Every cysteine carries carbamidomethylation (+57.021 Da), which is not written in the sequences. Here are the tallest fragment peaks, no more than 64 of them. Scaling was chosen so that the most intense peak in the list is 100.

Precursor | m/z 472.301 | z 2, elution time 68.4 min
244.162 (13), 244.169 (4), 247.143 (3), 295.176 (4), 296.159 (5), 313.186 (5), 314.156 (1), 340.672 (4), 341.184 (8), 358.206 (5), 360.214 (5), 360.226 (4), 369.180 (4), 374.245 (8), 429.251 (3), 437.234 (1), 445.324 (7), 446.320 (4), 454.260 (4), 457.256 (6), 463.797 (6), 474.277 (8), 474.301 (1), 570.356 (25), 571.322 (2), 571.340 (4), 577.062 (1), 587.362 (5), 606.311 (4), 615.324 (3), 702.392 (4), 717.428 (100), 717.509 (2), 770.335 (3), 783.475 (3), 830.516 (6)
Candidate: LLFVINPK
Chance of being right: 0.99
Alternative assignments: n/a
Mods: none | Formula: C47H78N10O10 | Matched intensity: 63% | Bond coverage: 5 of 7 | Species: Flavobacterium johnsoniae | Termini: one end was not made by the enzyme
Annotated peaks:
m/z 717.428: y6
m/z 570.356: y5
m/z 374.245: b3
m/z 341.184: y3-NH3
m/z 463.797: precursor-NH3++
m/z 830.516: y7
m/z 358.206: y3
m/z 244.169: y2
m/z 454.260: y4-NH3
m/z 360.226: int LFV
m/z 247.143: int FV

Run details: The origin of the sample is Flavobacterium johnsoniae. Conditions of this sample: medium: CYE medium. Enzyme: trypsin. Spectra from timsTOF Pro.